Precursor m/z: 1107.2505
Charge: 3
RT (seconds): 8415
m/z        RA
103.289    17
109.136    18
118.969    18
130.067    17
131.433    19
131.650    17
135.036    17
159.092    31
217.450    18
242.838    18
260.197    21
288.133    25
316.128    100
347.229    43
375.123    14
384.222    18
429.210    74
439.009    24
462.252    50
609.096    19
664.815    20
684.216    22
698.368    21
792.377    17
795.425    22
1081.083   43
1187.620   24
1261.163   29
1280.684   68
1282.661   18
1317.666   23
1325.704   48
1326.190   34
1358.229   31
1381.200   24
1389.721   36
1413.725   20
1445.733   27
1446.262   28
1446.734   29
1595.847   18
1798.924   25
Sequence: WELLQQM(+15.99)NVGTRPINLEPIFQGYIDSLK at M+1
P(correct): 45%
Runners-up: WELLQQ(+0.98)M(+15.99)NVGTRPINLEPIFQGYIDSLK - 20%; WELLQ(+0.98)QM(+15.99)NVGTRPINLEPIFQGYIDSLK - 20%
Organism: Homo sapiens
Precursor neutral mass: 3318.730 Da (M+1 peak)
Ions assigned, taking the likeliest candidate:
immonium W: 159.09
y2: 260.20
a2: 288.13
b2: 316.13
y3: 347.23
b3: 429.21
y4: 462.25
y7: 795.43
y19(2+): 1081.08
y21(2+): 1187.62
y22(2+): 1261.16
y11: 1280.68
b22-17(2+): 1282.66
y25(2+): 1445.73

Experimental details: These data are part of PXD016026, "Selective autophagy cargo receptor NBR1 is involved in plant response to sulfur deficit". This one is from Arabidopsis thaliana. The proteins underwent trypsin digestion. Fragmentation by HCD; spectra measured on LTQ Orbitrap Velos.